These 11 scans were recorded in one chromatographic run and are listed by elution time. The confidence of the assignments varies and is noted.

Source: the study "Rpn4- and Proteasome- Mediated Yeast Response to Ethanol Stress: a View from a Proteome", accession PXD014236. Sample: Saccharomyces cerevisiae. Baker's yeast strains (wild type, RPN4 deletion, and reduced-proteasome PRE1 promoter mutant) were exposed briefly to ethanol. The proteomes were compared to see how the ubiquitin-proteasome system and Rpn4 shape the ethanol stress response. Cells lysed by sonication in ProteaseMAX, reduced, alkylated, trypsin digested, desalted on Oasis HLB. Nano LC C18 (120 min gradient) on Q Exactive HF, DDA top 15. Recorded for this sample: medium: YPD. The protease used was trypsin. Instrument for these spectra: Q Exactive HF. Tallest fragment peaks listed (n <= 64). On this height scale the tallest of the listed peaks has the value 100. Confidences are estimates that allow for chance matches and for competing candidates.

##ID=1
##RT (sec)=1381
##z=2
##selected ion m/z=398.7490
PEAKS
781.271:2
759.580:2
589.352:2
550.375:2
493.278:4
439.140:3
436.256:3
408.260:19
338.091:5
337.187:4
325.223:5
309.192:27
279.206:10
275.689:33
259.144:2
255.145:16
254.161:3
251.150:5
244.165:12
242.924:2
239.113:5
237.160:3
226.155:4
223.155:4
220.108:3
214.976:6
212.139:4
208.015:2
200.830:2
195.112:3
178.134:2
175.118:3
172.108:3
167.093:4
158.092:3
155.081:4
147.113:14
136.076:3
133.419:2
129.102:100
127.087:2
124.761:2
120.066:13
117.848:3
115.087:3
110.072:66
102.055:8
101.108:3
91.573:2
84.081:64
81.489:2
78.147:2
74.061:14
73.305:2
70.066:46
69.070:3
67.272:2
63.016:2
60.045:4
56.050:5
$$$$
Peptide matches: unknown

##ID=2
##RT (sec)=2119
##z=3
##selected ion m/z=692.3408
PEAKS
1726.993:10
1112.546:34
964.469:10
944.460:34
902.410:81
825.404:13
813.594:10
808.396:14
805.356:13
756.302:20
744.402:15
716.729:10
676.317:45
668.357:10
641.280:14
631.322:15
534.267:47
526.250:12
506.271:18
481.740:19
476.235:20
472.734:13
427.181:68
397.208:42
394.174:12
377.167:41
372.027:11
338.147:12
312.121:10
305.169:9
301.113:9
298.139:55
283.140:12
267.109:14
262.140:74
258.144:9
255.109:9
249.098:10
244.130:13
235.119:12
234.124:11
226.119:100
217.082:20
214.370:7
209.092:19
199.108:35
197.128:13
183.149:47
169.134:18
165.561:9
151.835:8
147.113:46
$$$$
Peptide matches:
* EGNKPVAEHPLPEAEVDDK with an M+1 precursor | 0.99
Identified fragments:
y1: 147.11
y2-H2O: 244.13
y2: 262.14
internal PEA: 298.14
b3: 301.11
internal AEH: 338.15
y3: 377.17
y7-H2O²⁺: 394.17
internal PVAE: 397.21
internal PEAE: 427.18
b9-H2O²⁺: 472.73
y4: 476.24
b9²⁺: 481.74
internal PEAEV: 526.25
internal PVAEH: 534.27
internal PVAEHP: 631.32
internal PEAEVD: 641.28
y6: 676.32
y7: 805.36
b8: 825.40
y8: 902.41
y10: 1112.55

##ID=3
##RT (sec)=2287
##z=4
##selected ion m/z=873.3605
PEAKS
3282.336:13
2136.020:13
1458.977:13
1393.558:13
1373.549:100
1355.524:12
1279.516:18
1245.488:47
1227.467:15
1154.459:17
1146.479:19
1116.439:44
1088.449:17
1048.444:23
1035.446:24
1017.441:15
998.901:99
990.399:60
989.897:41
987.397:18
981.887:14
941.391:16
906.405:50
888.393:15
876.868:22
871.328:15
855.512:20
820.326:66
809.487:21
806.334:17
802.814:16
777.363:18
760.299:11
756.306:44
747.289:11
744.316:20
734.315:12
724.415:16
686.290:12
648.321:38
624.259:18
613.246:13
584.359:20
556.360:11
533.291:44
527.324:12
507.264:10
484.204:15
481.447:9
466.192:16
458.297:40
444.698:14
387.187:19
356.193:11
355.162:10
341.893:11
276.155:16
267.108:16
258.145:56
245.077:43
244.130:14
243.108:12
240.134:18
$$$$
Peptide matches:
* EAEREEENEEQHELEDVNDEEEEDKEEK with an M+2 precursor | 0.98
Identified fragments:
internal DK: 244.13
internal ED: 245.08
y2-H2O: 258.15
internal HE: 267.11
y2: 276.16
y3-H2O: 387.19
y7-H2O²⁺: 444.70
y4: 533.29
y5: 648.32
b6: 744.32
b12-NH3²⁺: 747.29
y6: 777.36
b13²⁺: 820.33
b14²⁺: 876.87
y7-H2O: 888.39
y7: 906.41
b15²⁺: 941.39
b8: 987.40
b16²⁺: 998.90
y8-H2O: 1017.44
y8: 1035.45
b17²⁺: 1048.44
a9: 1088.45
b9: 1116.44
y9-H2O: 1146.48
b19-NH3²⁺: 1154.46
b10-H2O: 1227.47
b10: 1245.49
y10: 1279.52
b11-H2O: 1355.52
b11: 1373.55
y11: 1393.56

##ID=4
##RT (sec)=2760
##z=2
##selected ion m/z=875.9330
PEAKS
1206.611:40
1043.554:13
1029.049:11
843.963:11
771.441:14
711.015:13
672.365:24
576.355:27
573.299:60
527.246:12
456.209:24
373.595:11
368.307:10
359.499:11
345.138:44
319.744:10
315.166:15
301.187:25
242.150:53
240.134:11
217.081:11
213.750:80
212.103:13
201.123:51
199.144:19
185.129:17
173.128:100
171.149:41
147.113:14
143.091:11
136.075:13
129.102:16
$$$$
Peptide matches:
* SISQEYGTNVVGGTNPK | 0.90
Identified fragments:
y1-H2O: 129.10
imm. Y: 136.08
y1: 147.11
internal VV-CO: 171.15
a2: 173.13
internal VV: 199.14
b2: 201.12
internal NP: 212.10
internal TNV: 315.17
internal SQE: 345.14
b5-H2O: 527.25
y6: 573.30
y7: 672.37
y8: 771.44
y11: 1043.55
y12: 1206.61

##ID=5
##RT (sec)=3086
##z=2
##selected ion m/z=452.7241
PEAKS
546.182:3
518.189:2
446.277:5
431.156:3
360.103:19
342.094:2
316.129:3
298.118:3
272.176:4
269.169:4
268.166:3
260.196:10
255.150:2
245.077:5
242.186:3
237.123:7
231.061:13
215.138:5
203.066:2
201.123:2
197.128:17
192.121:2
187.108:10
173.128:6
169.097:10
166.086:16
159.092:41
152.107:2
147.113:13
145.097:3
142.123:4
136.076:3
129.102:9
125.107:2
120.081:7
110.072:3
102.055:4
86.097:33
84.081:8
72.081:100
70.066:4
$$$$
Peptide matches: no peptide assigned

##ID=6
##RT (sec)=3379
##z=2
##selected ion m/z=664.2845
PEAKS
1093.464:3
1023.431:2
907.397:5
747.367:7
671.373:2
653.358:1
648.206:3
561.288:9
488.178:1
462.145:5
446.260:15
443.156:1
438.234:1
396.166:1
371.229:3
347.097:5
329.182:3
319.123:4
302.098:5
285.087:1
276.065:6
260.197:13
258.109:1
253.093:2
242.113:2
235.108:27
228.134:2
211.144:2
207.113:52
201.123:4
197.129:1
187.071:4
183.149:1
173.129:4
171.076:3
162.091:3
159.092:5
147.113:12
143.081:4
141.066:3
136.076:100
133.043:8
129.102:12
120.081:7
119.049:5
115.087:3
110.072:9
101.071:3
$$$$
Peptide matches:
* YAADC[Carbamidomethyl]WDGELK | 0.99
Identified fragments:
internal AA-CO: 115.09
y1-H2O: 129.10
imm. C(cam): 133.04
imm. Y: 136.08
internal AA: 143.08
y1: 147.11
imm. W: 159.09
internal AD: 187.07
a2: 207.11
b2: 235.11
internal AAD: 258.11
y2: 260.20
internal DC[Carbamidomethyl]: 276.07
internal DGE: 302.10
y3-H2O: 371.23
y4: 446.26
internal DC[Carbamidomethyl]W: 462.15
internal WDGE: 488.18
y5: 561.29
y6: 747.37
y7: 907.40
y9: 1093.46

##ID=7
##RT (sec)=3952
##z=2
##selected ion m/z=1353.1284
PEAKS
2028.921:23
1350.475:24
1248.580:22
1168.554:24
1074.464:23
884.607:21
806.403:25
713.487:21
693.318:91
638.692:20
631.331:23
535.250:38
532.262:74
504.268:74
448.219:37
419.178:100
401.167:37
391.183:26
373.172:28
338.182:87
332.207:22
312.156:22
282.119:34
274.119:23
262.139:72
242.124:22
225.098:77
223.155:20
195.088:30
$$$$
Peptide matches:
* GHSHIVQDC[Carbamidomethyl]TLTADGAYALSASWDK with an M+2 precursor | 0.99
Identified fragments:
b2: 195.09
internal HS: 225.10
y2: 262.14
internal SW: 274.12
b3: 282.12
internal SHI: 338.18
a4: 391.18
b4-H2O: 401.17
b4: 419.18
y3: 448.22
a5: 504.27
b5: 532.26
y4: 535.25
b6: 631.33
y6: 693.32
y7: 806.40
y11: 1168.55
b11: 1248.58

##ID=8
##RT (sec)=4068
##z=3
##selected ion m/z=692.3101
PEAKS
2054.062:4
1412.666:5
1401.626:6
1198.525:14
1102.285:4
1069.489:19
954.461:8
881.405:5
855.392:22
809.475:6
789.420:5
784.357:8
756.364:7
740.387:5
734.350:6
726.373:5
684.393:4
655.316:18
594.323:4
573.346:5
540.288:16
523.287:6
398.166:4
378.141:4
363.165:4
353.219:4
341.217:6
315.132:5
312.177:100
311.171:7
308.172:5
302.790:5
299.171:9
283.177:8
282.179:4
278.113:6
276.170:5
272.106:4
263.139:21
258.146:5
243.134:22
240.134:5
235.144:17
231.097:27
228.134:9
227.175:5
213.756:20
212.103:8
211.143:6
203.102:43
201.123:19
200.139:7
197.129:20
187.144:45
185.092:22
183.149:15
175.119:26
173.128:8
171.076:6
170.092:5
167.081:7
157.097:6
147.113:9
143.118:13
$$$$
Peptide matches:
* TEGGSTETLEDVAEDIDHR with an M+1 precursor | 0.99
Identified fragments:
y1: 175.12
a2: 203.10
b2: 231.10
internal LE: 243.13
y2: 312.18
y4: 540.29
y5: 655.32
y6: 784.36
y7: 855.39
y8: 954.46
y9: 1069.49
y10: 1198.53
y12: 1412.67

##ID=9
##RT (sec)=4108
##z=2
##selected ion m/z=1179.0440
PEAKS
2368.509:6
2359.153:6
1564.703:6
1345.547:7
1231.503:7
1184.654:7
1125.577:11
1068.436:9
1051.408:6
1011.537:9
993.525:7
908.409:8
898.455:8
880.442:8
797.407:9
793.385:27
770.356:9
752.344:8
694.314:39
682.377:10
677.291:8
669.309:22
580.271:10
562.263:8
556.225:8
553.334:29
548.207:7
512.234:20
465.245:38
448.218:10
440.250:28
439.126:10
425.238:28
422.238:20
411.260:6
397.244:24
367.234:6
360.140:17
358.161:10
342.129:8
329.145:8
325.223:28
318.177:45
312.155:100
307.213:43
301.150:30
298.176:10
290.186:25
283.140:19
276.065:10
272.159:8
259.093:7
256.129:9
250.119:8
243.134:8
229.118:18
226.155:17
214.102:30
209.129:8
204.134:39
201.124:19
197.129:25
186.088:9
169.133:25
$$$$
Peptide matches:
* KPVDIEDTINYC[Carbamidomethyl]DVNDFNGK with an M+1 precursor | 0.99
Identified fragments:
internal PV-CO: 169.13
internal PV: 197.13
internal DI-CO: 201.12
y2: 204.13
b2-NH3: 209.13
b2: 226.16
internal DI: 229.12
internal IE: 243.13
internal C[Carbamidomethyl]D: 276.07
y3-NH3: 301.15
b3-H2O: 307.21
internal PVD: 312.16
y3: 318.18
b3: 325.22
internal DVN: 329.15
internal DIE: 358.16
b4-H2O: 422.24
internal PVDI: 425.24
internal YC[Carbamidomethyl]D: 439.13
b4: 440.25
y4-NH3: 448.22
y4: 465.25
b5: 553.33
y5-H2O: 562.26
y5: 580.27
internal PVDIED: 669.31
y6-NH3: 677.29
b6: 682.38
y6: 694.31
y7: 793.39
b7: 797.41
b8-H2O: 880.44
b8: 898.46
y8: 908.41
b9-H2O: 993.53
b9: 1011.54
y9-NH3: 1051.41
y9: 1068.44
b10: 1125.58
y10: 1231.50
y11: 1345.55

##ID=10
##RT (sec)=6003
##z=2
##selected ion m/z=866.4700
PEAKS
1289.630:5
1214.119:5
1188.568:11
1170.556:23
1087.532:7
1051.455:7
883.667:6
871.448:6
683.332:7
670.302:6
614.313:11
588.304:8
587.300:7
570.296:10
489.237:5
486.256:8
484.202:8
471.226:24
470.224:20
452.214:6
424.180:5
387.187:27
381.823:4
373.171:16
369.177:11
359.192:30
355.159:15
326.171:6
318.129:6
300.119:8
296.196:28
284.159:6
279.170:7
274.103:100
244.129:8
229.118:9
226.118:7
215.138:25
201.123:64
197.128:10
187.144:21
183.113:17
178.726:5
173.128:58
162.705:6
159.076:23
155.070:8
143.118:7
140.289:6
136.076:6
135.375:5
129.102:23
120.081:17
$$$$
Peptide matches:
* DKEIQSVASETLISIV | 0.90
Identified fragments:
b2-H2O: 226.12
b2: 244.13
b3-H2O: 355.16
b3: 373.17
b4: 486.26
b5: 614.31
b6-H2O: 683.33
b8: 871.45
b10: 1087.53
b11-H2O: 1170.56
b11: 1188.57

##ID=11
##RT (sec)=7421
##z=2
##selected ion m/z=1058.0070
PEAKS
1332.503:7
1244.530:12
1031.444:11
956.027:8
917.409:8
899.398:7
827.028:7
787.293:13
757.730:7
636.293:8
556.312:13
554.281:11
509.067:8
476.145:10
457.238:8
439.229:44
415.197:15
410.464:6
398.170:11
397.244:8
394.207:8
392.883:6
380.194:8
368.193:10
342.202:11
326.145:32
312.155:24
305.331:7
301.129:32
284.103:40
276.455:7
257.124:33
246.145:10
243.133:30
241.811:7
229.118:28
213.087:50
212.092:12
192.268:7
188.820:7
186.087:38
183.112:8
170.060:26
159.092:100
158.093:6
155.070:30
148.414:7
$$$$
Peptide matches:
* NAASLVNMDDPDVLEVWNL | 0.90
Identified fragments:
a2: 158.09
imm. W: 159.09
b2: 186.09
internal DP: 213.09
y2-NH3: 229.12
internal LE: 243.13
y2: 246.15
b3: 257.12
internal WN: 301.13
internal PDV: 312.16
b4-H2O: 326.15
internal VLE: 342.20
y3-NH3: 415.20
b5-H2O: 439.23
b5: 457.24
internal NMDD: 476.15
internal PDVLE: 554.28
b6: 556.31
b9-NH3: 899.40
b10: 1031.44